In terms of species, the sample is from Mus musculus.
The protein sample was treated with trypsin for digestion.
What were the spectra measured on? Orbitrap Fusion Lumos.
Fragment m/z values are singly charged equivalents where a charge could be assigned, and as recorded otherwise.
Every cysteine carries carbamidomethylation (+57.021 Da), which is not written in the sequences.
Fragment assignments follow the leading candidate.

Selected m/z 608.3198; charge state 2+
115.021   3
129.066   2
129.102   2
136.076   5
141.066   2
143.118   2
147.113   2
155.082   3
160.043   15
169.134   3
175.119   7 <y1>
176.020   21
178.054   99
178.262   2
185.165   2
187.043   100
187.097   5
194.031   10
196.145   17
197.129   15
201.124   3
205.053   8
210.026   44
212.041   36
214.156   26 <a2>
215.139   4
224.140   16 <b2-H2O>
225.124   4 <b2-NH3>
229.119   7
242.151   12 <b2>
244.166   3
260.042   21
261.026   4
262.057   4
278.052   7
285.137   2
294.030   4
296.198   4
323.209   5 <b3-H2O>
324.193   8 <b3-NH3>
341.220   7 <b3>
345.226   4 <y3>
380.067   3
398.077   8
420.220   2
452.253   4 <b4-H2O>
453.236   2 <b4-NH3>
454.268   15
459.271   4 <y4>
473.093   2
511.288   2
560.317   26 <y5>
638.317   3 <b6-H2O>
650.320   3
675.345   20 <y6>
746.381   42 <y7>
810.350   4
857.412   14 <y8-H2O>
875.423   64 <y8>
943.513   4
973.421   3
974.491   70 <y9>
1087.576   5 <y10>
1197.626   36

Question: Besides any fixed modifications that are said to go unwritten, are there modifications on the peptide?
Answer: No, there is none to report.

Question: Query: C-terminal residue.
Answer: Arginine [R].

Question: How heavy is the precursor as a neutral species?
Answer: Neutral mass: 1214.625 Da; formula: (m/z − 1.00728) × 2.

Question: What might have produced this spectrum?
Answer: QLVEADTNGLR - high

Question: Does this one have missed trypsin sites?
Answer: It has none.

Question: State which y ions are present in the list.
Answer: y1, y3, y4, y5, y6, y7, y8, y9 and y10.

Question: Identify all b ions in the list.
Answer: b2 and b3.

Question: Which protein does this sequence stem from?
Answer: Keratin, type I cuticular Ha2 (Krt32, Q62168), residues 152 to 162.